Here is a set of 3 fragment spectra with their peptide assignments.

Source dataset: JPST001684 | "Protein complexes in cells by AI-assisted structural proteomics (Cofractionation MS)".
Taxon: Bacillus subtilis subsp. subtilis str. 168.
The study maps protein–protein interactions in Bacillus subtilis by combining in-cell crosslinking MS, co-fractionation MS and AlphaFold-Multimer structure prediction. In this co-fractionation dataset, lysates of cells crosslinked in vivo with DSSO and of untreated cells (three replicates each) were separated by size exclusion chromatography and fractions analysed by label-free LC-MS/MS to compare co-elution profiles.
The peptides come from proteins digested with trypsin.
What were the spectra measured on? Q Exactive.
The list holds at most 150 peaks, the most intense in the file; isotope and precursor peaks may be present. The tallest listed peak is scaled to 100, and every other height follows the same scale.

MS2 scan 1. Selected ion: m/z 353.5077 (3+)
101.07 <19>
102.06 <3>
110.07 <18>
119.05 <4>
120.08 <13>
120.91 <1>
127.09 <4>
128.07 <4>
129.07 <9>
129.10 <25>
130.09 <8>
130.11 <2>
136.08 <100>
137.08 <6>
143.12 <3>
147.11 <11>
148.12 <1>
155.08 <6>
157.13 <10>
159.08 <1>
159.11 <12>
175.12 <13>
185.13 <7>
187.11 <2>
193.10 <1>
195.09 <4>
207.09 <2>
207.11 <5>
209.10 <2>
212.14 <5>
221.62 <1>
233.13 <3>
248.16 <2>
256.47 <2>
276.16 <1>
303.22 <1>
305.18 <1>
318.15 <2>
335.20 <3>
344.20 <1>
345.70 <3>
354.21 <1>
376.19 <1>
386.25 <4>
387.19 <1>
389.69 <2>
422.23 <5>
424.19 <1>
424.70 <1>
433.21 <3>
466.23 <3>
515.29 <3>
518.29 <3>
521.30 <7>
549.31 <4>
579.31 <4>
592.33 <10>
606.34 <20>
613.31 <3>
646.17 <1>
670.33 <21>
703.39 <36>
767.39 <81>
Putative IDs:
1. GAYPGYM(ox)KR (0.99)
Bond coverage: 6 of 8
Protein's organism: Bacillus subtilis
Residues whose order the peaks leave open: G1-A2, Y6-M7
Interpreted peaks:
| m/z | ion |
|---|---|
| 101.07 | a2 |
| 127.09 | internal PG-CO |
| 129.07 | b2 |
| 136.08 | Y immonium |
| 137.08 | Y immonium M+1 |
| 155.08 | internal PG |
| 175.12 | y1 |
| 256.47 | y6^3 |
| 303.22 | y2 |
| 318.15 | internal YPG |
| 386.25 | y3-CH4SO |
| 549.31 | y4-CH4SO |
| 606.34 | y5-CH4SO |
| 613.31 | y4 |
| 670.33 | y5 |
| 703.39 | y6-CH4SO |
| 767.39 | y6 |

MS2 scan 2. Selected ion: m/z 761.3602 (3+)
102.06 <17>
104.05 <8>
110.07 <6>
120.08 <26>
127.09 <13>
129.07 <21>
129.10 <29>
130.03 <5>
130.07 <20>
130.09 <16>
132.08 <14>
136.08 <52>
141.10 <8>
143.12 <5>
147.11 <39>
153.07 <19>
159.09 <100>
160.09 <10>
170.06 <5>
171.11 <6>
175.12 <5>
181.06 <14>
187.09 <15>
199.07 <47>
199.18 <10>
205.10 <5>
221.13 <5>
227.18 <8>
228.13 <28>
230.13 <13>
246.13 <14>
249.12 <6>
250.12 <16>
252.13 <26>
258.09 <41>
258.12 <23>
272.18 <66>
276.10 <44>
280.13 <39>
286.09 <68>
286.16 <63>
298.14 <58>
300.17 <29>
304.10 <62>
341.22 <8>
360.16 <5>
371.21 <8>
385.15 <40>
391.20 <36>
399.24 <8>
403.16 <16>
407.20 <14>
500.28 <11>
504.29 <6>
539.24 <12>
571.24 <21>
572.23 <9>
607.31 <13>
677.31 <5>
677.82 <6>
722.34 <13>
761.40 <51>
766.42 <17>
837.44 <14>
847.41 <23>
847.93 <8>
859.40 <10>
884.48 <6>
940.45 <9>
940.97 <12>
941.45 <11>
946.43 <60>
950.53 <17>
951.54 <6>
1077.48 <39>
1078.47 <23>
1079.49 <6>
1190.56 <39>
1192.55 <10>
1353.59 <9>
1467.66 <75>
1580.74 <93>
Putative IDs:
1. EC[+71.0371]VWILNYLMSHDSLMEK (0.90)
Protein's organism: Bacillus subtilis
Interpreted peaks:
| m/z | ion |
|---|---|
| 102.06 | a1 |
| 104.05 | M immonium |
| 110.07 | H immonium |
| 129.10 | y1-H2O |
| 130.07 | y2-NH3^2 |
| 130.09 | y1-NH3 |
| 136.08 | Y immonium |
| 147.11 | y1 |
| 159.09 | W immonium |
| 160.09 | W immonium M+1 |
| 199.18 | internal IL-CO |
| 227.18 | internal IL |
| 228.13 | internal LN |
| 252.13 | y4-NH3^2 |
| 272.18 | internal WI-CO |
| 276.10 | a2 |
| 286.09 | b2-H2O |
| 286.16 | internal VW |
| 300.17 | internal WI |
| 304.10 | b2 |
| 341.22 | internal ILN |
| 385.15 | b3-H2O |
| 391.20 | internal LNY |
| 399.24 | internal VWI |
| 403.16 | b3 |
| 407.20 | y3 |
| 504.29 | internal ILNY |
| 539.24 | y9^2 |
| 571.24 | b4-H2O |
| 607.31 | y5 |
| 677.31 | y11^2 |
| 722.34 | y6 |
| 847.41 | y14^2 |
| 859.40 | y7 |
| 940.45 | y15^2 |
| 946.43 | y8 |
| 1077.48 | y9 |
| 1190.56 | y10 |
| 1467.66 | y12 |
| 1580.74 | y13 |

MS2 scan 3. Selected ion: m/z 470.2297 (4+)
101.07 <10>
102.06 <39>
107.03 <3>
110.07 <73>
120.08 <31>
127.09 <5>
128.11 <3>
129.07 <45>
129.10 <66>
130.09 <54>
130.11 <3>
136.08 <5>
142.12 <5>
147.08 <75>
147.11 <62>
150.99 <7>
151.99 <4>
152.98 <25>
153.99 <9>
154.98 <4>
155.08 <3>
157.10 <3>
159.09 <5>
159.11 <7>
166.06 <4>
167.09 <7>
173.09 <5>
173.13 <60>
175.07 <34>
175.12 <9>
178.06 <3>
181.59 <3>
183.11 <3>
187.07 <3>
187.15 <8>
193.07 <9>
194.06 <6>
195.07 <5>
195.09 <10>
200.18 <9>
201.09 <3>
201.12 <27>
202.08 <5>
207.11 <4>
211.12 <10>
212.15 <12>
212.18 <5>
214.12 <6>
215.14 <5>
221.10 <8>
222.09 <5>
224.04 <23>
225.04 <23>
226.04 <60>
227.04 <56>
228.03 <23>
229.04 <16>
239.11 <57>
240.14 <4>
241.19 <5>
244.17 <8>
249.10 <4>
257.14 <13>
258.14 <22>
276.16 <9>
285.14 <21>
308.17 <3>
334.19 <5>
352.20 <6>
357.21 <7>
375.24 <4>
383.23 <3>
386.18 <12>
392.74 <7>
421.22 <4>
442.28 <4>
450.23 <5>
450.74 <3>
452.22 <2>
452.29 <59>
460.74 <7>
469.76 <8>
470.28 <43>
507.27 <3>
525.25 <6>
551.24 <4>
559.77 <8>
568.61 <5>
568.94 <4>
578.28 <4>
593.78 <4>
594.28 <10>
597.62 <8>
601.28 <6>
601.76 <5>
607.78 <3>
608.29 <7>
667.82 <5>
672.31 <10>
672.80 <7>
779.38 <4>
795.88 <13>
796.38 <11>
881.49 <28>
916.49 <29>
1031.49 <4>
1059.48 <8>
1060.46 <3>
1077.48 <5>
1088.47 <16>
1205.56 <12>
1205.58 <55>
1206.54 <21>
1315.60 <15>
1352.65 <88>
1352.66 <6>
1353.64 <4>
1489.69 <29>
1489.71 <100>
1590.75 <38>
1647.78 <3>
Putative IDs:
1. SSITHFSSDQNRELEK (0.99)
Bond coverage: 11 of 15
Protein's organism: Bacillus subtilis
Residues whose order the peaks leave open: S8-D9, Q10-E13
Interpreted peaks:
| m/z | ion |
|---|---|
| 101.07 | Q immonium |
| 102.06 | E immonium |
| 110.07 | H immonium |
| 120.08 | F immonium |
| 129.10 | y1-H2O |
| 130.09 | y1-NH3 |
| 130.11 | y1-H2O M+1 |
| 147.08 | a2 |
| 147.11 | y1 |
| 173.13 | internal SI-CO |
| 175.07 | b2 |
| 183.11 | internal SI-H2O |
| 187.15 | internal IT-CO |
| 201.12 | internal SI |
| 211.12 | internal TH-CO |
| 215.14 | internal IT |
| 221.10 | internal TH-H2O |
| 239.11 | internal TH |
| 257.14 | internal HF-CO |
| 258.14 | y2-H2O |
| 276.16 | y2 |
| 285.14 | internal HF |
| 334.19 | internal ITH-H2O |
| 352.20 | internal ITH |
| 386.18 | internal THF |
| 450.23 | y7-NH3^2 |
| 559.77 | y9^2 |
| 568.61 | y14^3 |
| 594.28 | y10-H2O^2 |
| 597.62 | y15^3 |
| 667.82 | y11-H2O^2 |
| 672.31 | b12-NH3^2 |
| 795.88 | y13^2 |
| 796.38 | y13^2 M+1 |
| 916.49 | y7 |
| 1205.58 | y10 |
| 1352.65 | y11 |
| 1353.64 | y11 M+1 |
| 1489.69 | b13 |
| 1489.71 | y12 |
| 1590.75 | y13 |